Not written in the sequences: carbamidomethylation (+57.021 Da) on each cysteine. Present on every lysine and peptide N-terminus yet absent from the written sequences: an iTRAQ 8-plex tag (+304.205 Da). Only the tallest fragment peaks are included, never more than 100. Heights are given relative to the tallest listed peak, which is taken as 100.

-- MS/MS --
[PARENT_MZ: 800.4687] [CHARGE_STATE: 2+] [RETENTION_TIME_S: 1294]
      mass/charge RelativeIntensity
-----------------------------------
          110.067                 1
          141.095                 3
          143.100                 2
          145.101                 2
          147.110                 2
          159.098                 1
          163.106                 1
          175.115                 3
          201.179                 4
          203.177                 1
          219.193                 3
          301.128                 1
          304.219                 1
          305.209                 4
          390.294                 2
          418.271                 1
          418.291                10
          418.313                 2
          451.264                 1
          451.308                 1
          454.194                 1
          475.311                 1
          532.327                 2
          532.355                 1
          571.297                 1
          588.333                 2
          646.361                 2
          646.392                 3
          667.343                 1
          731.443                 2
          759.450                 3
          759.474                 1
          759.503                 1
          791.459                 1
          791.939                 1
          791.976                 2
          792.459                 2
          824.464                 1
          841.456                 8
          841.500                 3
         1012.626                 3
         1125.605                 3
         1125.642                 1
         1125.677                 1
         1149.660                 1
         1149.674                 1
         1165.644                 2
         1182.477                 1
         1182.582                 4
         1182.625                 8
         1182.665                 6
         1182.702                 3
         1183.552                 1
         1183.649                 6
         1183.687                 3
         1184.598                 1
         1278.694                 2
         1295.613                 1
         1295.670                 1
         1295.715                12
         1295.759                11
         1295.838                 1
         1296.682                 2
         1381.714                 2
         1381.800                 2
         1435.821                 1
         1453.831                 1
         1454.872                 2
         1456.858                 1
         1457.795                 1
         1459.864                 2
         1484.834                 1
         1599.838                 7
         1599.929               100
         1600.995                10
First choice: IGGNLPGVHYIR
Certainty: 0.99
Monoisotopic mass: 1598.9200 Da
Backbone bonds with an ion: 8 of 11
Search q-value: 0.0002
Peak assignments:
175.115 → y1+
305.209 → intact tag
390.294 → a1+
418.291 → b1+
451.264 → y3+
475.311 → b2+
532.327 → b3+
571.297 → y4-NH3+
588.333 → y4+
646.392 → b4+
759.474 → b5+
791.459 → parent-H2O++
791.939 → parent-NH3++
841.456 → y7+
1012.626 → b8+
1125.605 → y10+
1149.674 → b9+
1182.625 → y11+
1295.715 → b10-NH3+

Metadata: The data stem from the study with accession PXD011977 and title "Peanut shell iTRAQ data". The sample was obtained from Arachis hypogaea. Sample conditions: run type: fraction series; material: shell; extract: high-pH reversed-phase peptide fraction; itraq channels: mixed treatment conditions. Peptides were produced with trypsin as the protease. Acquired on TripleTOF 5600.